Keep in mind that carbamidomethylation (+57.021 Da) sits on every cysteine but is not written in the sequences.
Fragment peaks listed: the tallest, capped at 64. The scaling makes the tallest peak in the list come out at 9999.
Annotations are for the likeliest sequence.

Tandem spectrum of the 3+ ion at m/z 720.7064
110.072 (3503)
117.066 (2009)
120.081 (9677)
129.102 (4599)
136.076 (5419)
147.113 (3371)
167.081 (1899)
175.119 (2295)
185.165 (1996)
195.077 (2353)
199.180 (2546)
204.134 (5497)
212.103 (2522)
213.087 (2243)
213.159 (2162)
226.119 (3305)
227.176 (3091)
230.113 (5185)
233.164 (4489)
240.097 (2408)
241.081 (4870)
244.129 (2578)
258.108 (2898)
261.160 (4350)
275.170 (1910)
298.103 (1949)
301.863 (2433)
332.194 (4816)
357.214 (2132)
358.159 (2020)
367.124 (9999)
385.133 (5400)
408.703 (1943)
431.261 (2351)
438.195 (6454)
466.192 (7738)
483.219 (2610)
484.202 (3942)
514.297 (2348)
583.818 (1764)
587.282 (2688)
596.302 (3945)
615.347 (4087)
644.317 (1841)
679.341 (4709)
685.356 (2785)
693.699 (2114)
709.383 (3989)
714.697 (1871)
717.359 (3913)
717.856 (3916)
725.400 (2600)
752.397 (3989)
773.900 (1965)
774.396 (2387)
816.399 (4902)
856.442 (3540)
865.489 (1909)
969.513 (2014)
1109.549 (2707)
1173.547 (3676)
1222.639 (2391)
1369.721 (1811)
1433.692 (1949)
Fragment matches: 147.113 [y1], 204.134 [y2], 275.170 [y3], 332.194 [y4], 431.261 [y5], 679.341 [y7], 816.399 [y8], 408.703 [y8^2], 1173.547 [y11], 587.282 [y11^2], 1433.692 [y13], 717.359 [y13^2], 773.900 [y14^2], 258.108 [b2], 129.102 [y1-H2O], 514.297 [y6-CH4SO], 615.347 [y7-CH4SO], 865.489 [y9-CH4SO], 1222.639 [y12-CH4SO], 685.356 [y13-CH4SO^2], 240.097 [b2-H2O], 241.081 [b2-NH3], 298.103 [b3-NH3], 385.133 [b4-NH3], 483.219 [b5-H2O], 484.202 [b5-NH3], 596.302 [b6-H2O], 709.383 [b7-H2O], 856.442 [b8-H2O], 230.113 [a2], 714.697 [precursor-H2O^3], 185.165 [int. VI-CO], 199.180 [int. IL-CO], 213.159 [int. VI], 226.119 [int. GSV-H2O], 227.176 [int. IL], 233.164 [int. LF-CO], 244.129 [int. GSV], 261.160 [int. LF], 357.214 [int. GSVI], 358.159 [int. IDE], 110.072 [imm H], 120.081 [imm F], 717.856 [y13^2 iso1], 774.396 [y14^2 iso1]
Matches: {"QEGSVILFIDELHTM[+15.9949]VGAGK": "99%"}
Formula: C95H154N24O31S
Calculated mass: 2159.0933 Da
Precursor error: +1.9 ppm
Matched intensity: 70%
Cleavages seen: 11 of 19
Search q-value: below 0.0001
Measured neutral mass: 2159.097 Da
Order taken from the database: Q1-E2, G3-I6, F8-I9, D10-L12, T14-M15

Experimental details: Digestion enzyme: trypsin. Instrument: Q Exactive; fragmentation: HCD.